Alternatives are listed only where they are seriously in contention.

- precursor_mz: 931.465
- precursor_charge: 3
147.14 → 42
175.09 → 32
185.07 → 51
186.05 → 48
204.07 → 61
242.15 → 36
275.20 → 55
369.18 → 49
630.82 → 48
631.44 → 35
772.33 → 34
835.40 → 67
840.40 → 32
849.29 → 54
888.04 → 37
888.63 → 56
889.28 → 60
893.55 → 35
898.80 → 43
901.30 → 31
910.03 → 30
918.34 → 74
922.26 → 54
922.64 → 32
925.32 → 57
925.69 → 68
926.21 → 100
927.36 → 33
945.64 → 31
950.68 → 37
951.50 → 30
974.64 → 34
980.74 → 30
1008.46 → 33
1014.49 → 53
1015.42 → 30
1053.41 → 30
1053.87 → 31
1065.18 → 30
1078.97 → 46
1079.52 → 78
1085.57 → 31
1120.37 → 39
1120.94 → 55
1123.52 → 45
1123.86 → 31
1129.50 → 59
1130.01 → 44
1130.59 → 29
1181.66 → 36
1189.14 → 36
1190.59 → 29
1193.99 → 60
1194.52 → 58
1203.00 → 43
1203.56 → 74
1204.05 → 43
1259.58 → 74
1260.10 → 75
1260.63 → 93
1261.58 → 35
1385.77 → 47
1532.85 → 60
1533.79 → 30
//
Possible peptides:
#1 LVRPE[Methyl]VDVMC[Carbamidomethyl]TAFHDNEETFLKK (60%)
#2 LVRPEVD[Methyl]VMC[Carbamidomethyl]TAFHDNEETFLKK (20%)
Fragment assignments (first sequence):
ion	m/z
y1	147.14
a2 or b3(2+)	185.07
y2	275.20
b3	369.18
b14(2+)	835.40
b21(3+)	840.40
b8	922.64
prec-H2O(3+)	925.69
y8	1008.46
b17(2+)	1014.49
b9	1053.41
b18(2+)	1078.97
y9	1123.52
b19(2+)	1129.50
b20(2+)	1203.00
b21(2+)	1259.58
y10	1260.63
y10 isotope	1261.58
b12	1385.77
b13	1532.85
b13 isotope	1533.79

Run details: Species of origin: Homo sapiens. Conditions of this sample: material: cervical cytology cells (ThinPrep liquid-based sample); method: Orbitrap Fusion, DDA. Proteins were cut into peptides with trypsin. Fragment tolerance: 0.5 m/z.